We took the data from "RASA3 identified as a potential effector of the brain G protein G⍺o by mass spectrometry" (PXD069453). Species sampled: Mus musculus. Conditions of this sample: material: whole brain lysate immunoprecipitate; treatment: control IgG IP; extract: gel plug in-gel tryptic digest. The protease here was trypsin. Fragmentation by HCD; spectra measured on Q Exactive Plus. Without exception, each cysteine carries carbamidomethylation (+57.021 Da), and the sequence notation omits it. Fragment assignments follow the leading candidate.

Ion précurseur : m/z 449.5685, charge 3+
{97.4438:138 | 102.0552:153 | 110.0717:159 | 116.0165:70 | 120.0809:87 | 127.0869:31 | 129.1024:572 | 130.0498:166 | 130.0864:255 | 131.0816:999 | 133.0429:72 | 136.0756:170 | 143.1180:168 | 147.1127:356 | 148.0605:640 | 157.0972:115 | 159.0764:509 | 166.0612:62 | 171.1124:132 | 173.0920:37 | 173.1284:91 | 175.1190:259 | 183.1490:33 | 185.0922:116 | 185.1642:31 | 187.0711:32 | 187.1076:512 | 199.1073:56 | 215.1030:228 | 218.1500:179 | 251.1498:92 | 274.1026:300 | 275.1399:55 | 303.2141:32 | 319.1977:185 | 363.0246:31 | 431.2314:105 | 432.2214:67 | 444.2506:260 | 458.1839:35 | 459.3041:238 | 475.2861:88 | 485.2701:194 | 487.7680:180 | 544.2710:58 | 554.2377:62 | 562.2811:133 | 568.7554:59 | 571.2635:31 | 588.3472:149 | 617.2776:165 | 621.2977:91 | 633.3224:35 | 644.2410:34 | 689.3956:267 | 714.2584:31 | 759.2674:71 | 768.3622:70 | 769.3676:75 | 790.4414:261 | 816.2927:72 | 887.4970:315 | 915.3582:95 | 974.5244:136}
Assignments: 175.1190 [y1 +R], 303.2141 [y2 +K], 459.3041 [y4 +GV], 588.3472 [y5 +E], 689.3956 [y6 +T], 790.4414 [y7 +T], 887.4970 [y8 +P], 444.2506 [y8²⁺], 974.5244 [y9 +S], 487.7680 [y9²⁺], 159.0764 [b2 +SA], 274.1026 [b3 +D], 131.0816 [a2], 102.0552 [imm. E]
Sequences that fit:
1. SADVSPTTEGVKR | 99%
Formula: C55H95N17O22
Mass error: -0.1 ppm
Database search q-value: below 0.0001
Order taken from the database: S1-A2, G10-V11